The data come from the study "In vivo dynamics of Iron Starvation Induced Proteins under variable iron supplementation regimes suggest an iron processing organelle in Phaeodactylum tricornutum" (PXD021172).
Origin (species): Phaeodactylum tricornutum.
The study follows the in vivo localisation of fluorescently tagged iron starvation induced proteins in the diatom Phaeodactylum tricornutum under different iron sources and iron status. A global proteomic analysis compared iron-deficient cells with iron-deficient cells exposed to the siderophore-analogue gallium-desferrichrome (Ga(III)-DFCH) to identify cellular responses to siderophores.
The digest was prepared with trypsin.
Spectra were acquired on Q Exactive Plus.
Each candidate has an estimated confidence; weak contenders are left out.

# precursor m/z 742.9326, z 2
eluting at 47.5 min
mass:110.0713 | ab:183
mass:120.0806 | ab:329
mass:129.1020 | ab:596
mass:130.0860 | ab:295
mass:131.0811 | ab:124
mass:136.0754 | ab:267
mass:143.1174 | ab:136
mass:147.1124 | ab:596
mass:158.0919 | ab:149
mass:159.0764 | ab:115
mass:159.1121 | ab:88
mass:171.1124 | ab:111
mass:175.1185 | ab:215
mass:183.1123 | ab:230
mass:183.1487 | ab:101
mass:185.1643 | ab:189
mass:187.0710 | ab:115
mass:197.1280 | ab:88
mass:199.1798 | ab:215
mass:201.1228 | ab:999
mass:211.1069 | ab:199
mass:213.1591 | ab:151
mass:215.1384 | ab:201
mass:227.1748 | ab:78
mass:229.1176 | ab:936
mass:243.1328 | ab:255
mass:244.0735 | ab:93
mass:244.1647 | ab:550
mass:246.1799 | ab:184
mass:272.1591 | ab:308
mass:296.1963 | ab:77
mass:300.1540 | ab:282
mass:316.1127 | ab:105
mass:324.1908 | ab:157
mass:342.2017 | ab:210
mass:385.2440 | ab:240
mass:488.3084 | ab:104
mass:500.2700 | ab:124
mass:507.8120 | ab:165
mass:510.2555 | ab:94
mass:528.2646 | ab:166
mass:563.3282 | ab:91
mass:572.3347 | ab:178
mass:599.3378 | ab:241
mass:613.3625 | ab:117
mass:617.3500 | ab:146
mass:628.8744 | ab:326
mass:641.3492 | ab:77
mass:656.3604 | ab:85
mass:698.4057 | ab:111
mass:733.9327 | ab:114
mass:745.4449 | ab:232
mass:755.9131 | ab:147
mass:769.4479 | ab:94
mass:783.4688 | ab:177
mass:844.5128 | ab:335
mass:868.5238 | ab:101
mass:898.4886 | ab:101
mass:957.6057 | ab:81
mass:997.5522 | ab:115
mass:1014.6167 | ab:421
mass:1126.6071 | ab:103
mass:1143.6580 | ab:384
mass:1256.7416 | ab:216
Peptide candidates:
* EVIEGIVKEELVK, 99%
Mods: none
Molecular formula: C67H117N15O22
Bond coverage: 10 of 12
Residues the ladder does not order: E1-V2, E10-L11
Peak assignments:
129.1020	y1-H2O
130.0860	y1-NH3
143.1174	GI-CO internal
147.1124	y1
159.0764	EG-CO internal
171.1124	GI internal
185.1643	VI-CO internal
187.0710	EG internal
201.1228	a2
211.1069	b2-H2O
213.1591	VI internal
215.1384	IE-CO internal
229.1176	b2
243.1328	IE internal
246.1799	y2
300.1540	IEG internal
324.1908	b3-H2O
342.2017	b3
488.3084	y4
500.2700	a5
507.8120	y9++
510.2555	b5-H2O
528.2646	b5
563.3282	y10-H2O++
572.3347	y10++
599.3378	y5-H2O
617.3500	y5
628.8744	y11++
641.3492	b6
745.4449	y6
844.5128	y7
997.5522	b9
1014.6167	y9
1143.6580	y10
1256.7416	y11